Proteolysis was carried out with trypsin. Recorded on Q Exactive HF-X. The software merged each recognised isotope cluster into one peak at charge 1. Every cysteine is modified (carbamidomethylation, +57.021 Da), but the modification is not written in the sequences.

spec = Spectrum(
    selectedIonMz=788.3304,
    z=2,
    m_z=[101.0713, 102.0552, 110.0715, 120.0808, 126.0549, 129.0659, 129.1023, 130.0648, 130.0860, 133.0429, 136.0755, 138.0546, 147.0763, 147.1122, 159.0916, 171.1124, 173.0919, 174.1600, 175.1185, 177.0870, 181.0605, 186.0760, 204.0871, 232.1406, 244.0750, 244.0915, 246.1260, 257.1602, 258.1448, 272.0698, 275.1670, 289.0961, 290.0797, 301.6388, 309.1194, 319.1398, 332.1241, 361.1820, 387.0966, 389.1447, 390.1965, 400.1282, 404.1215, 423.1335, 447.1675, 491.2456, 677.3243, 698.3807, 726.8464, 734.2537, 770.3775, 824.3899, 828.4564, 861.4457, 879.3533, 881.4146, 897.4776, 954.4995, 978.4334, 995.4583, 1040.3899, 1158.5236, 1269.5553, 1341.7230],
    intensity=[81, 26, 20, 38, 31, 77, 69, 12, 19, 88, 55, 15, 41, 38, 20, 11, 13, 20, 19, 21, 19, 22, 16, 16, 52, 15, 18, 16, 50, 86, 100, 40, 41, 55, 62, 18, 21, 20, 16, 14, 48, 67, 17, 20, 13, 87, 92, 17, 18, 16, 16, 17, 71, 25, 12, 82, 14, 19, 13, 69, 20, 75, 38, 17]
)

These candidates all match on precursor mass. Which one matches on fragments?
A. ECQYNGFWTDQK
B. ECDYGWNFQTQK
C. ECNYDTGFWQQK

The answer is A, ECQYNGFWTDQK. Matching the b and y ions to the spectrum gives 10 for A, 3 for B and 4 for C.

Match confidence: 0.99
Peaks accounted for:
mz,ion
147.1122,y1
275.1670,y2
390.1965,y3
491.2456,y4
677.3243,y5
824.3899,y6
881.4146,y7
995.4583,y8
1158.5236,y9
290.0797,b2
129.1023,y1-H2O
130.0860,y1-NH3
257.1602,y2-H2O
258.1448,y2-NH3
978.4334,y8-NH3
1269.5553,y10-NH3
272.0698,b2-H2O
400.1282,b3-H2O
734.2537,b6-H2O
102.0552,a1
244.0915,internal-DQ
289.0961,internal-CQ
319.1398,internal-NGF
101.0713,imm(Q)
120.0808,imm(F)
133.0429,imm(C(cam))
136.0755,imm(Y)
159.0916,imm(W)